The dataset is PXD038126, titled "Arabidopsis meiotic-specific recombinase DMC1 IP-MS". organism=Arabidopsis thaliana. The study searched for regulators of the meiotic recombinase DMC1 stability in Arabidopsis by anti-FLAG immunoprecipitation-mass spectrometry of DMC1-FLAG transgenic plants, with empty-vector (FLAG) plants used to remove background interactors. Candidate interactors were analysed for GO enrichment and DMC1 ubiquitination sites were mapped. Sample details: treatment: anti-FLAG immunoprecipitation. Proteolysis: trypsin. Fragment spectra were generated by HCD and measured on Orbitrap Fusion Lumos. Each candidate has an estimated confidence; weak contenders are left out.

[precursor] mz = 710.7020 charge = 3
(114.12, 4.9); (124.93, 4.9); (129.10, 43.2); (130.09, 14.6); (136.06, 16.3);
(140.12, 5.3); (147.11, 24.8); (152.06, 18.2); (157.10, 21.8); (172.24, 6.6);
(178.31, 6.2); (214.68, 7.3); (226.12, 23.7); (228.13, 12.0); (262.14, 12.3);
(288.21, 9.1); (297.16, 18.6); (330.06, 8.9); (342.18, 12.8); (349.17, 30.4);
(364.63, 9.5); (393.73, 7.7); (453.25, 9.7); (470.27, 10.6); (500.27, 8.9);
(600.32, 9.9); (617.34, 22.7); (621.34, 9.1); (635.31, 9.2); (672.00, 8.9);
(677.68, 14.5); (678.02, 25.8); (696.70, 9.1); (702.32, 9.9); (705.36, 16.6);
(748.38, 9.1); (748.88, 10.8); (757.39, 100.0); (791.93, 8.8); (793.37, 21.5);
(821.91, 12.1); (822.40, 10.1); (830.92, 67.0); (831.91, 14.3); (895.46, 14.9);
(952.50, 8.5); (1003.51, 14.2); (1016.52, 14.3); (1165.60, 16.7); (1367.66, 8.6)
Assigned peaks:
ion	m/z
y1 +K	147.11
y2 +D	262.14
y3 +S	349.17
y8	793.37
y10 +PI	1003.51
y14^2	757.39
y15^2 +F	830.92
y19^3	677.68
b2 +VG	157.10
b3 +A	228.13
b4 +N	342.18
b5 +K	470.27
b6 +F	617.34
b9^2 +PER	500.27
b15^2	791.93
y1-NH3	130.09
y14-H2O^2	748.38
y14-NH3^2	748.88
y15-H2O^2	821.91
y15-NH3^2	822.40
b5-NH3	453.25
b6-NH3	600.32
a2	129.10
int. QP	226.12
y19^3 iso1	678.02
Sequence: VGANKFPERQPIGTSAQSDK
Estimated probability: 0.99
Elemental formula: C91H148N28O31 | Monoisotopic mass: 2129.0865 Da | Precursor error: -1.1 ppm | Share of listed intensity explained: 68% | Bonds covered: 13 of 19